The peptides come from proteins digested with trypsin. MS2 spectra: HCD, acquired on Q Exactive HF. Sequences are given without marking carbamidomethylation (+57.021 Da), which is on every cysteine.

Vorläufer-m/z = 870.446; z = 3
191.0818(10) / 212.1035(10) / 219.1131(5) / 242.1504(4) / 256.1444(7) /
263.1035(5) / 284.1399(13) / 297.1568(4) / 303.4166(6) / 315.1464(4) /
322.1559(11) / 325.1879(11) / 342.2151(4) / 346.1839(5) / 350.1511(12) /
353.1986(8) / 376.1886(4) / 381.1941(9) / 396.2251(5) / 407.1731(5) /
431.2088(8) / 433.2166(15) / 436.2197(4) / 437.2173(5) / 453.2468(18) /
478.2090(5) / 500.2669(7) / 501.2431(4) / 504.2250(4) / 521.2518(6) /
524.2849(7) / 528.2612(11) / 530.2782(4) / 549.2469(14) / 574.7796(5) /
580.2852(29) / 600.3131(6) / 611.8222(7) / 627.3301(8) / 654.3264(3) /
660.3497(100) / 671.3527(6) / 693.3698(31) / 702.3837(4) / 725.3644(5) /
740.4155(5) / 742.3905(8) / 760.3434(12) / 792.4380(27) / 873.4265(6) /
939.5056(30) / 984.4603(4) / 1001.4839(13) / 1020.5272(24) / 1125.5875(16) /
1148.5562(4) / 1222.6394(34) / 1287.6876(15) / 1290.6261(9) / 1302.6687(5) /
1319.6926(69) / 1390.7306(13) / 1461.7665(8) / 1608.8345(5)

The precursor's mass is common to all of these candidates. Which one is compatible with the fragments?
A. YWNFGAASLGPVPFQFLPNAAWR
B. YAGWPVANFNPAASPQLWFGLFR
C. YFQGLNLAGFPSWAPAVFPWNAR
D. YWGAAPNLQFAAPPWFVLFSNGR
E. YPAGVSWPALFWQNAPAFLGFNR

The answer is D. Tally of matched b and y ions: 1 for A, 1 for B, 0 for C, 23 for D and 0 for E.

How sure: 99%
Fragment assignments: 660.3497: y11 2+, 1319.6926: y11, 1222.6394: y10, 693.3698: y6, 939.5056: y8, 580.2852: y5, 792.4380: y7, 453.2468: int PNLQ, 1125.5875: y9, 433.2166: y4, 549.2469: b5, 1001.4839: b9, 1390.7306: y12, 284.1399: int PW, 760.3434: b7, 350.1511: b2, 528.2612: int PPWF, 325.1879: int PNL, 322.1559: a2, 212.1035: int PN, 381.1941: int PPW, 1290.6261: b12, 431.2088: int PWF, 1461.7665: y13, 627.3301: int PPWFV, 611.8222: y10 2+, 256.1444: int PW-CO, 671.3527: int PNLQFA, 521.2518: a5, 873.4265: b8, 600.3131: int PNLQF, 219.1131: int FA, 407.1731: b3, 1608.8345: y14, 1302.6687: y11-NH3, 346.1839: y3, 478.2090: b4, 740.4155: int PPWFVL, 396.2251: int APNL, 984.4603: b9-NH3, 530.2782: int PWFV, 242.1504: int LQ, 1148.5562: b10, 297.1568: int GAAP, 315.1464: int WGA
Likely also present: DFLVNLPAQVGGLPAVPSIGWTFGR [z=3] - 263.1035: b2, 376.1886: b3, 702.3837: b6, 1020.5272: y9, 1287.6876: y12